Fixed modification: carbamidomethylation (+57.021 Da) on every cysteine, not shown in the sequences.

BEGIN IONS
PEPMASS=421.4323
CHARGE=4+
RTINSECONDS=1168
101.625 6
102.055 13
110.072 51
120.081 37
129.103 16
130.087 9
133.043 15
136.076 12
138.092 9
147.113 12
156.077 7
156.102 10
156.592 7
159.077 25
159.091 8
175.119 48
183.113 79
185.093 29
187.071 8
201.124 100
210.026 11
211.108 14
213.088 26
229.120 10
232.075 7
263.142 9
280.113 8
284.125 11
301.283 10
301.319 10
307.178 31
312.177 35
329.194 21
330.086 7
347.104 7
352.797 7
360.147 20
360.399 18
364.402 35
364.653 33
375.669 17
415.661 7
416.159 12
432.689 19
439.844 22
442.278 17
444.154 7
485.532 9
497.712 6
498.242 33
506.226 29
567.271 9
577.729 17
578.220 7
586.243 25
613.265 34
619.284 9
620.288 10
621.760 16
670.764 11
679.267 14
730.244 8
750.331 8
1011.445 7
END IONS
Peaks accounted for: 201.124 a2, 110.072 immonium H, 175.119 y1, 120.081 immonium F, 312.177 y2, 364.402 y12^4, 613.265 y5, 364.653 y12^4 13C, 498.242 y4, 185.093 PD-28 internal, 506.226 y8^2, 213.088 PD internal, 159.077 DA-28 internal, 586.243 y9^2, 432.689 y7^2, 375.669 y6^2, 577.729 y9-17^2, 621.760 y10^2, 133.043 immonium C(cam), 679.267 y11^2, 211.108 b2-18, 102.055 a1, 284.125 PDA internal, 670.764 y11-17^2, 229.120 b2, 485.532 y12^3, 187.071 DA internal, 750.331 y6, 1011.445 y8, 156.592 y2^2, 347.104 DAC internal, 444.154 PDAC internal, 232.075 AC internal, 497.712 y8-17^2
Top candidate: EVPDACFNHN[Deamidated]GEHR (secure)
PTMs: deamidation on N10
Calculated monoisotopic mass: 1681.6903 Da
Intensity explained: 64%
Source protein: Thrombospondin-1 (THBS1, P07996)
Residues: 594-607
Taxon: Homo sapiens
Precursor neutral mass: 1681.700 Da
Order not shown by the fragments: E1-V2, G11-E12

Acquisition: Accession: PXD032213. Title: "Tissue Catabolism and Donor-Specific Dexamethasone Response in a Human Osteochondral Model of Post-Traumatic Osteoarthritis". Organism(s): Homo sapiens. Sample details: material: articular cartilage; clinical group: normal (Collins grade 0-1); treatment: no treatment; time: 21 days culture; medium: low-glucose phenol red-free DMEM. The protease used was trypsin. The peptide ions were fragmented by HCD; the mass spectrometer was Q Exactive HF-X.